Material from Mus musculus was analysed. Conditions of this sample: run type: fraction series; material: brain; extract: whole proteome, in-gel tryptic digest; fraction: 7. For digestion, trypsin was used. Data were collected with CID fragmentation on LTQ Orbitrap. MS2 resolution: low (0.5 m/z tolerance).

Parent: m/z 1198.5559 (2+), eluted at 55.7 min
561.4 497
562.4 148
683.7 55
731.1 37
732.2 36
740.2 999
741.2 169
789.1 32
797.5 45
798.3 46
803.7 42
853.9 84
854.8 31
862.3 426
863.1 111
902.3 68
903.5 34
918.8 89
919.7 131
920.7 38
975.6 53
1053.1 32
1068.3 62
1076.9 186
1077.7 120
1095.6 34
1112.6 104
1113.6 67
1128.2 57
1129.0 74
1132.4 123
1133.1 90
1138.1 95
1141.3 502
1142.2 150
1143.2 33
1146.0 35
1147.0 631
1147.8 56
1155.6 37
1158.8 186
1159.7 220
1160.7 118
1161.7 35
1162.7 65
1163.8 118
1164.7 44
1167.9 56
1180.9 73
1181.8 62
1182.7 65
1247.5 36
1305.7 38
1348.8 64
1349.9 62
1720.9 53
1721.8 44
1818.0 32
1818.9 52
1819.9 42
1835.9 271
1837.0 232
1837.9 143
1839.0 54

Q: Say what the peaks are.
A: 561.4 y(5), 1112.6 y(10), 683.7 y(12)^2, 740.2 y(13)^2, 797.5 y(14)^2, 862.3 y(15)^2, 919.7 y(16)^2, 1076.9 y(18)^2, 1141.3 y(19)^2, 1720.9 b(14), 1835.9 b(15), 1095.6 y(10)-17, 1348.8 y(12)-17, 1818.0 b(15)-18, 1818.9 b(15)-17, 562.4 y(5)+i, 1113.6 y(10)+i, 1349.9 y(12)-17+i, 1721.8 b(14)+i, 1837.0 b(15)+i

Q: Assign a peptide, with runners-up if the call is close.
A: DEWQDEDLPRPLPEDTGVER
Estimated probability: 0.99

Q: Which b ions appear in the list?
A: b14 and b15.

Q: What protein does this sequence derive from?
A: Caytaxin (Atcay, Q8BHE3), residues 17 to 36.